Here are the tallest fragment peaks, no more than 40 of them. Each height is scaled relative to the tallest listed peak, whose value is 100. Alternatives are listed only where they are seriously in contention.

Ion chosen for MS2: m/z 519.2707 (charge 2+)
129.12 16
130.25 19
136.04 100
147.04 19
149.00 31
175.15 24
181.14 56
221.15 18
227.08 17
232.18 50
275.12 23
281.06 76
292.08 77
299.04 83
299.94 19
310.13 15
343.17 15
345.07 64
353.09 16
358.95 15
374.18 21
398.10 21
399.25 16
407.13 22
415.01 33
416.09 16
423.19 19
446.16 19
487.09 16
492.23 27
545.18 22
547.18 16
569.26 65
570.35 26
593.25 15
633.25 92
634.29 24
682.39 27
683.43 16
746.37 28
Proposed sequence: YQIPEM(+15.99)LK 0.99
Precursor mass error: +0.5 ppm
Intensity explained: 23%
Bonds covered: 4 of 7
From protein: Short-chain dehydrogenase/reductase SDR (Tery_2914, Q110J2)
Position in protein: 126-133
Organism: Trichodesmium erythraeum
Order not shown by the fragments: Y1-Q2, P4-E5, M6-L7
Peak identities: 129.12 (y1-H2O) | 147.04 (y1) | 275.12 (b2-NH3) | 292.08 (b2) | 407.13 (y3) | 633.25 (y5) | 634.29 (y5 isotope) | 746.37 (y6)

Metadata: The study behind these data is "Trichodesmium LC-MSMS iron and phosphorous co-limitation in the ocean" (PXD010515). The sample material stems from Trichodesmium erythraeum IMS101. The sample: strain: IMS101. Proteins were proteolysed with trypsin. Instrument used: Orbitrap Fusion. Fragment masses are of low resolution, good to about 0.5 m/z.